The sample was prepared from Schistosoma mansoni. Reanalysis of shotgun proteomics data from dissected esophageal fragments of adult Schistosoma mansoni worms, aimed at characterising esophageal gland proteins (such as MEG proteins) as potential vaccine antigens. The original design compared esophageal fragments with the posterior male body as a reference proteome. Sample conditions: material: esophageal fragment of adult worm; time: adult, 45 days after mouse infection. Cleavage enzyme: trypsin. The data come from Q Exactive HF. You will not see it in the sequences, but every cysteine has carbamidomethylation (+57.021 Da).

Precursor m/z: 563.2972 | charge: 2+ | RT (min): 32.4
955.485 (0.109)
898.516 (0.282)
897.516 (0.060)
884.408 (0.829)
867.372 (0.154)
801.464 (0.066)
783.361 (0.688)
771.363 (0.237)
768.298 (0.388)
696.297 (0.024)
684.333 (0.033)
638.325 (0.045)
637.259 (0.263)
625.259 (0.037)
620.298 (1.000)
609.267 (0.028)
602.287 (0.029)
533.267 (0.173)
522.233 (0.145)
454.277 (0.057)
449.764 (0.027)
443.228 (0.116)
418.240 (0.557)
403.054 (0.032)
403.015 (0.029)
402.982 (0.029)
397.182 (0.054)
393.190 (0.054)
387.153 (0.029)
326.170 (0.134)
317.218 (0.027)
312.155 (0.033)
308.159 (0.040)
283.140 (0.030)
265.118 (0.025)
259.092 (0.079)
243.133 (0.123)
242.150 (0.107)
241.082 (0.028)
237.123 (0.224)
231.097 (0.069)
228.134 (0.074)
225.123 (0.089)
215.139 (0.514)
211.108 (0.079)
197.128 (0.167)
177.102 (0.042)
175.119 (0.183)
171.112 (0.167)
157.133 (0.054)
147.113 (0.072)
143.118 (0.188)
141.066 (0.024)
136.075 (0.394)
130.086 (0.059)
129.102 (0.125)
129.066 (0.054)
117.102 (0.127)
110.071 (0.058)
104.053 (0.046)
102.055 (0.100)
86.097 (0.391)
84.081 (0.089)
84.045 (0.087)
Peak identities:
| m/z | ion |
|---|---|
| 147.113 | y_1 |
| 317.218 | y_3 |
| 454.277 | y_4 |
| 684.333 | y_6 |
| 771.363 | y_7 |
| 955.485 | y_9 |
| 171.112 | b_2 |
| 242.150 | b_3 |
| 129.102 | y_1-H2O |
| 130.086 | y_1-NH3 |
| 143.118 | a_2 |
| 84.081 | K-NH3 immonium |
| 86.097 | L/I immonium |
| 110.071 | H immonium |
Leading candidate: GLALSDDHGIK (99%)
Chemical formula: C48H80N14O17 | Theoretical neutral mass: 1124.5826 Da | Intensity explained: 18% | Bonds covered: 7 of 10 | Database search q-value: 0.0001 | Stretches of unproven order: G1-L2, G9-I10
Likely interfering peptide: EEVMDESMR, 2+, precursor 563.23. Ions: y_1 175.119, b_2 259.092, y_3 393.190, y_4 522.233, y_5 637.259, y_6 768.298, y_7 867.372